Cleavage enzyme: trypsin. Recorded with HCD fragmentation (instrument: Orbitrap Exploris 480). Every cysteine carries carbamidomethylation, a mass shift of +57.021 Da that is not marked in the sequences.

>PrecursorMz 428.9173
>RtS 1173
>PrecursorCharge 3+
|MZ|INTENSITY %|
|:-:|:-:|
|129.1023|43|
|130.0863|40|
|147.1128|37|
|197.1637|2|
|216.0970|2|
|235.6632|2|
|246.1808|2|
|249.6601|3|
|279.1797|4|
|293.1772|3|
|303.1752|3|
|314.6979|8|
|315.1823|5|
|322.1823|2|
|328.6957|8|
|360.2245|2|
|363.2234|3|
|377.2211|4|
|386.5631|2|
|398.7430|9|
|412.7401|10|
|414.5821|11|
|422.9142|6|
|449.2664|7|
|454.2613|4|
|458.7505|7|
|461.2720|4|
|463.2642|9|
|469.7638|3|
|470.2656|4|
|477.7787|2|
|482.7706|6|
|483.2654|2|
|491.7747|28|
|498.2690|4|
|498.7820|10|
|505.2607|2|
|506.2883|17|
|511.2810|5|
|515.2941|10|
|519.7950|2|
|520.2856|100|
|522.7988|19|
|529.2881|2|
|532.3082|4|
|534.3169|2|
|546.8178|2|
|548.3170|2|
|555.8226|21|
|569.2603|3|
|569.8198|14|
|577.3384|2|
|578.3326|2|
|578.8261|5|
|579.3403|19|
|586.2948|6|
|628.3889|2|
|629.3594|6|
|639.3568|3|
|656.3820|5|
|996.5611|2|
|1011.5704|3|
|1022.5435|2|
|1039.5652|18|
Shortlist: {"[Carbamyl]-VARKSAPATGGVK": "fairly confident"}
Elemental formula: C54H97N19O17 | Precursor mass error: -0.7 ppm | Backbone bonds with an ion: 9 of 12 | Neutral mass: 1283.730 Da
Annotation: 129.1023 -> y1-H2O, 130.0863 -> y1-NH3, 147.1128 -> y1, 216.0970 -> int. TGG, 246.1808 -> y2, 249.6601 -> b4++, 293.1772 -> b5++, 315.1823 -> y7++, 328.6957 -> b6++, 360.2245 -> y4, 377.2211 -> b7++, 412.7401 -> b8++, 422.9142 -> p-H2O+++, 454.2613 -> b9-H2O++, 461.2720 -> y5, 463.2642 -> b9++, 482.7706 -> b10-H2O++, 483.2654 -> b10-NH3++, 491.7747 -> b10++, 511.2810 -> b11-H2O++, 520.2856 -> b11++, 532.3082 -> y6, 569.8198 -> b12++, 628.3889 -> a6, 629.3594 -> y7, 639.3568 -> b6-NH3, 656.3820 -> b6, 1011.5704 -> a11, 1022.5435 -> b11-NH3, 1039.5652 -> b11